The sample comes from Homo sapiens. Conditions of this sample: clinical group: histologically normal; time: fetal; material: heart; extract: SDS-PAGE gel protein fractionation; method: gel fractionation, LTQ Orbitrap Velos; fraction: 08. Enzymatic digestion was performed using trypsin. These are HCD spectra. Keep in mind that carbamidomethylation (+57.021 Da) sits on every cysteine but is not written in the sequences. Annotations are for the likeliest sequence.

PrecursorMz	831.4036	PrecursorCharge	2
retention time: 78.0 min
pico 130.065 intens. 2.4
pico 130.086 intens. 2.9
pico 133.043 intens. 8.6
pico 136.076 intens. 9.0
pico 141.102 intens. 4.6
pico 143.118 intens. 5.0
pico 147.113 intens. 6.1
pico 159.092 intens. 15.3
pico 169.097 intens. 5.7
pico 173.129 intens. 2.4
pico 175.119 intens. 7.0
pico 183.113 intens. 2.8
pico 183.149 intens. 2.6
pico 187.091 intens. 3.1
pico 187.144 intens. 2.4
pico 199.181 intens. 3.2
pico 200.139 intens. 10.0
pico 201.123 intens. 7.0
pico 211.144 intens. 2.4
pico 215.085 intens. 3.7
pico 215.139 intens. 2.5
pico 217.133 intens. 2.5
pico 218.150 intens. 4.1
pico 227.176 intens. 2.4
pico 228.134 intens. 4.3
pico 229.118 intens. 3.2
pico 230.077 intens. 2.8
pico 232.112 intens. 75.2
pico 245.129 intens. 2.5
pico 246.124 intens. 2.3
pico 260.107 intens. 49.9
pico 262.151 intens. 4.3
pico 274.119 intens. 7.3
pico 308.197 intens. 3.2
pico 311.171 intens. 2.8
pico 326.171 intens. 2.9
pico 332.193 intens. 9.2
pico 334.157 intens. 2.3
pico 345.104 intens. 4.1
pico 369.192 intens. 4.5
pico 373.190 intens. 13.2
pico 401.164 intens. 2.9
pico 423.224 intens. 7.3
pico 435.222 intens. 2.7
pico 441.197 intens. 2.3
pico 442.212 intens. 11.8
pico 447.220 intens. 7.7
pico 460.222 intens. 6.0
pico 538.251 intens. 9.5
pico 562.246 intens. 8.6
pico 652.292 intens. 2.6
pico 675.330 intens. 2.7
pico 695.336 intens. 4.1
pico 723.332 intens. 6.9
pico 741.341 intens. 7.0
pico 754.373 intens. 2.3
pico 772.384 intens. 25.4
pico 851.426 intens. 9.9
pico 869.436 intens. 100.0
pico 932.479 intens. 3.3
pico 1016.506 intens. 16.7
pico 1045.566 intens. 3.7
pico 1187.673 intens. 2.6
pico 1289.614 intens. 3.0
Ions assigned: 869.436 y9, 232.112 a2, 260.107 b2, 772.384 y8, 1016.506 y10, 159.092 imm W, 373.190 b3, 442.212 b4-H2O, 200.139 y2-H2O, 851.426 y9-H2O, 538.251 int PPLDD, 332.193 y4, 133.043 a1, 562.246 y6, 447.220 y5, 274.119 int SW, 423.224 int PPLD, 201.123 y2-NH3, 147.113 y1, 460.222 b4, 218.150 y2, 345.104 int DDGG, 308.197 int PPL, 229.118 int LD, 1289.614 y12, 326.171 int PLD, 401.164 int LDDG, 130.086 y1-NH3, 230.077 int DGG, 435.222 y9(2+), 675.330 y7, 183.149 int PL-CO, 217.133 int FP-CO, 245.129 int FP, 211.144 int PL, 441.197 int PLDD, 754.373 y8-H2O, 334.157 int WF, 246.124 int SW-CO
Hits:
  CVLSWFPPLDDGGAK (prob. 99%)
Mods: only the fixed ones; Chemical formula: C76H112N18O22S; Calculated mass: 1660.7919 Da; Error: +0.4 ppm; Share of listed intensity explained: 82%; Bonds covered: 12 of 14; Protein: Titin (TTN, Q8WZ42); Protein's organism: Homo sapiens; Measured neutral mass: 1660.793 Da; Residues the ladder does not order: C1-V2